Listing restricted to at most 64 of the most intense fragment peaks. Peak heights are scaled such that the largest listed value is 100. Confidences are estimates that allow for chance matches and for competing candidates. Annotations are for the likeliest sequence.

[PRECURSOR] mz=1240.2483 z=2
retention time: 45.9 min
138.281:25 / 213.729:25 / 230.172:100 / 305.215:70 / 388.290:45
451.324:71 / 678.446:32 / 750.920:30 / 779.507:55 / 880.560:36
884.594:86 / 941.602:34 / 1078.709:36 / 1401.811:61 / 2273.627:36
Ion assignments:
451.324	y1 +K[TMTpro]
678.446	y3 +NL
779.507	y4 +T
880.560	y5 +T
1078.709	y7 +VV
884.594	b2 +[TMTpro]-FK[TMTpro]
941.602	b3 +G
1401.811	b7
305.215	tag ion
Leading candidate: [TMTpro]-FK[TMTpro]GPFTDVVTTNLK[TMTpro] [90%]
Elemental formula: C97[13C]21H190N20[15N]6O30; Calculated mass: 2478.4668 Da; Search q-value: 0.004; Observed mass: 2478.482 Da; Order taken from the database: F1-K2, P4-D7, N12-L13

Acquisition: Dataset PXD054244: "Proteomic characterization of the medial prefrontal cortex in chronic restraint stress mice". Source species: Mus musculus. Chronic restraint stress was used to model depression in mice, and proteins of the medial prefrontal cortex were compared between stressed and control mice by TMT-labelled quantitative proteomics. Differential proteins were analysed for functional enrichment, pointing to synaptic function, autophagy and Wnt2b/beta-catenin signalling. Sample conditions: material: medial prefrontal cortex. Cleavage enzyme: trypsin. Instrument | Orbitrap Fusion Lumos.